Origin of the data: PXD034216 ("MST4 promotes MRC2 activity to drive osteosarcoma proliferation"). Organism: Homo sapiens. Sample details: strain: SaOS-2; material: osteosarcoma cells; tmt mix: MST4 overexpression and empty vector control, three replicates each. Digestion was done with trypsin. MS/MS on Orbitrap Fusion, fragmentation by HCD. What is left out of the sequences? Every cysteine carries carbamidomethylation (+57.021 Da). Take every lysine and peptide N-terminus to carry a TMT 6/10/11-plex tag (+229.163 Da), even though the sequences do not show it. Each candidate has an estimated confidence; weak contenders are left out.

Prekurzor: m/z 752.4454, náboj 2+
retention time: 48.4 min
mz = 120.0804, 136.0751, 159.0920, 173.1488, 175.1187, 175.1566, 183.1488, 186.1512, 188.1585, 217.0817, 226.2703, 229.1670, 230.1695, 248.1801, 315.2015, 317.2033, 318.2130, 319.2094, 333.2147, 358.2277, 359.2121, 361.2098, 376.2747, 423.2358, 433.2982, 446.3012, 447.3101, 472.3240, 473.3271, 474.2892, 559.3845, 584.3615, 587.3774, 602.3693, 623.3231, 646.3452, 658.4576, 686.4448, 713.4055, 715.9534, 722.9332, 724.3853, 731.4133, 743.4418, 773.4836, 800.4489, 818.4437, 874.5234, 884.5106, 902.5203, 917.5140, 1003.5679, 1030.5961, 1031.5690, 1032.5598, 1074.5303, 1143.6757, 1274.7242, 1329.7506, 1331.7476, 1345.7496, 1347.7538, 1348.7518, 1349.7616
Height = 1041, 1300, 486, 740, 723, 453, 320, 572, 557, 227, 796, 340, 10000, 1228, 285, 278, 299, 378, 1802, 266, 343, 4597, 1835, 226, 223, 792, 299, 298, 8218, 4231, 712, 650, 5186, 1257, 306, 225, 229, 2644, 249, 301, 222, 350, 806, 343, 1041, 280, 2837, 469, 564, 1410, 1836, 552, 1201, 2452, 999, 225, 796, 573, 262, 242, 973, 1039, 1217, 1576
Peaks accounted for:
| m/z | ion |
|---|---|
| 376.2747 | y1 +K |
| 473.3271 | y2 +P |
| 602.3693 | y3 +E |
| 731.4133 | y4 +E |
| 818.4437 | y5 +S |
| 917.5140 | y6 +V |
| 1030.5961 | y7 +L |
| 1143.6757 | y8 +L |
| 361.2098 | b1 +M |
| 474.2892 | b2 +L |
| 587.3774 | b3 +L |
| 686.4448 | b4 +V |
| 773.4836 | b5 +S |
| 902.5203 | b6 +E |
| 1031.5690 | b7 +E |
| 584.3615 | y3-18 |
| 713.4055 | y4-18 |
| 884.5106 | b6-18 |
| 333.2147 | a1 |
| 446.3012 | a2 |
| 559.3845 | a3 |
| 874.5234 | a6 |
| 1003.5679 | a7 |
| 743.4418 | parent-18(2+) |
| 217.0817 | SE internal |
| 230.1695 | whole tag |
Likeliest peptide: MLLVSEEPK [high]
Monoisotopic mass: 1502.8784 Da
From protein: Large ribosomal subunit protein uL10m (MRPL10, Q7Z7H8)
Location: 152-160
Precursor neutral mass: 1502.876 Da
Termini: one end was not made by the enzyme